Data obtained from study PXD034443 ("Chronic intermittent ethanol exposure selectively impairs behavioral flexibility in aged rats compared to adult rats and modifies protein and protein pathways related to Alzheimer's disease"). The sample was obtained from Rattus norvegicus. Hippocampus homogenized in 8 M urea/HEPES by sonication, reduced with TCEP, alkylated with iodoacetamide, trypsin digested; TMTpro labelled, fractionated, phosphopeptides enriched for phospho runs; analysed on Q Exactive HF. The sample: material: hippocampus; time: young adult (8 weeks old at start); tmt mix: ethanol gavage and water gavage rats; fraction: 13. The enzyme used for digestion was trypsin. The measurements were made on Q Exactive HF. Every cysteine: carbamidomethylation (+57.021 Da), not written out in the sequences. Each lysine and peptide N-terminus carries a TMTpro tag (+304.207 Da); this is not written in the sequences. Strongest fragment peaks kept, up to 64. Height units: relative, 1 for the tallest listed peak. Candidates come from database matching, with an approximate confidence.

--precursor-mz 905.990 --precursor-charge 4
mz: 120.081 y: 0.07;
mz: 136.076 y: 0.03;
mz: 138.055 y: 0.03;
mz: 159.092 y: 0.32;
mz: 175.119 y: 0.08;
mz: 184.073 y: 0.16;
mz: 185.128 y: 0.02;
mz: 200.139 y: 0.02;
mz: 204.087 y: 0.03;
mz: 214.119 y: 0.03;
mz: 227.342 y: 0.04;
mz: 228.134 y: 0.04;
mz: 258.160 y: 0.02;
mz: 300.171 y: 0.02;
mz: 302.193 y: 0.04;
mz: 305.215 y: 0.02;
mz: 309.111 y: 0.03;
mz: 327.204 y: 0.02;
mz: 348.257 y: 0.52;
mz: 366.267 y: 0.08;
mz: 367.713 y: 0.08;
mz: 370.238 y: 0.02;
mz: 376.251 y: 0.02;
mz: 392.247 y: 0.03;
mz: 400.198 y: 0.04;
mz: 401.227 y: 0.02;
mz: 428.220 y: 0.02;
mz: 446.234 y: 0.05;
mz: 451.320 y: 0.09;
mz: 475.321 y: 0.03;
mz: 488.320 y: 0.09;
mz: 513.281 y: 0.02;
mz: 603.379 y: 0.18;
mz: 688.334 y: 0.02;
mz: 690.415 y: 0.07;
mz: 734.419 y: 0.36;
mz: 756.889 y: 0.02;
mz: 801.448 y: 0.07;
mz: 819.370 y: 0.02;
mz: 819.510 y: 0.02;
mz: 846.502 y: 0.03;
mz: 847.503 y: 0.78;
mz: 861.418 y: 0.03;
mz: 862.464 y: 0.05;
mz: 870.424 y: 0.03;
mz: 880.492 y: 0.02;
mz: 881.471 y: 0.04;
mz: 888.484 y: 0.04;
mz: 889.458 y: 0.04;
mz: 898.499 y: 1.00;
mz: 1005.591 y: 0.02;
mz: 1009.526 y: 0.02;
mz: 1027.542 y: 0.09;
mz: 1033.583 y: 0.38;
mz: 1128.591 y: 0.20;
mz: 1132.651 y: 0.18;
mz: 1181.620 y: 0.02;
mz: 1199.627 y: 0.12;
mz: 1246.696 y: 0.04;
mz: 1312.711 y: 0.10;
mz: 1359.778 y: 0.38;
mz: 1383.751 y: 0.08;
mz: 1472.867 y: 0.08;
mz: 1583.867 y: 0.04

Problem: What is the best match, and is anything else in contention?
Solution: AVQMLWVNLIMDTFASLALATEPPTDSLLR
Probability correct: 99%
Close rivals: none

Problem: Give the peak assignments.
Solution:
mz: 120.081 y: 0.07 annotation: Imm-F;
mz: 136.076 y: 0.03 annotation: unassigned;
mz: 138.055 y: 0.03 annotation: unassigned;
mz: 159.092 y: 0.32 annotation: Imm-W;
mz: 175.119 y: 0.08 annotation: y1;
mz: 184.073 y: 0.16 annotation: unassigned;
mz: 185.128 y: 0.02 annotation: int LA;
mz: 200.139 y: 0.02 annotation: int VQ-CO;
mz: 204.087 y: 0.03 annotation: unassigned;
mz: 214.119 y: 0.03 annotation: int VN;
mz: 227.342 y: 0.04 annotation: unassigned;
mz: 228.134 y: 0.04 annotation: int VQ;
mz: 258.160 y: 0.02 annotation: unassigned;
mz: 300.171 y: 0.02 annotation: int LW;
mz: 302.193 y: 0.04 annotation: unassigned;
mz: 305.215 y: 0.02 annotation: whole tag;
mz: 309.111 y: 0.03 annotation: unassigned;
mz: 327.204 y: 0.02 annotation: int VNL;
mz: 348.257 y: 0.52 annotation: a1;
mz: 366.267 y: 0.08 annotation: unassigned;
mz: 367.713 y: 0.08 annotation: unassigned;
mz: 370.238 y: 0.02 annotation: unassigned;
mz: 376.251 y: 0.02 annotation: b1;
mz: 392.247 y: 0.03 annotation: unassigned;
mz: 400.198 y: 0.04 annotation: int WVN;
mz: 401.227 y: 0.02 annotation: y7++;
mz: 428.220 y: 0.02 annotation: unassigned;
mz: 446.234 y: 0.05 annotation: unassigned;
mz: 451.320 y: 0.09 annotation: unassigned;
mz: 475.321 y: 0.03 annotation: b2;
mz: 488.320 y: 0.09 annotation: y4;
mz: 513.281 y: 0.02 annotation: int LWVN;
mz: 603.379 y: 0.18 annotation: b3;
mz: 688.334 y: 0.02 annotation: unassigned;
mz: 690.415 y: 0.07 annotation: unassigned;
mz: 734.419 y: 0.36 annotation: b4;
mz: 756.889 y: 0.02 annotation: unassigned;
mz: 801.448 y: 0.07 annotation: y7;
mz: 819.370 y: 0.02 annotation: unassigned;
mz: 819.510 y: 0.02 annotation: a5;
mz: 846.502 y: 0.03 annotation: unassigned;
mz: 847.503 y: 0.78 annotation: b5;
mz: 861.418 y: 0.03 annotation: unassigned;
mz: 862.464 y: 0.05 annotation: unassigned;
mz: 870.424 y: 0.03 annotation: unassigned;
mz: 880.492 y: 0.02 annotation: y8-H2O;
mz: 881.471 y: 0.04 annotation: y8-NH3;
mz: 888.484 y: 0.04 annotation: unassigned;
mz: 889.458 y: 0.04 annotation: unassigned;
mz: 898.499 y: 1.00 annotation: y8;
mz: 1005.591 y: 0.02 annotation: a6;
mz: 1009.526 y: 0.02 annotation: y19++;
mz: 1027.542 y: 0.09 annotation: y9;
mz: 1033.583 y: 0.38 annotation: b6;
mz: 1128.591 y: 0.20 annotation: y10;
mz: 1132.651 y: 0.18 annotation: b7;
mz: 1181.620 y: 0.02 annotation: y11-H2O;
mz: 1199.627 y: 0.12 annotation: y11;
mz: 1246.696 y: 0.04 annotation: b8;
mz: 1312.711 y: 0.10 annotation: y12;
mz: 1359.778 y: 0.38 annotation: b9;
mz: 1383.751 y: 0.08 annotation: y13;
mz: 1472.867 y: 0.08 annotation: b10;
mz: 1583.867 y: 0.04 annotation: y15

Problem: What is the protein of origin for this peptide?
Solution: Plasma membrane calcium-transporting ATPase 4 (Atp2b4, Q64542), residues 872 to 901.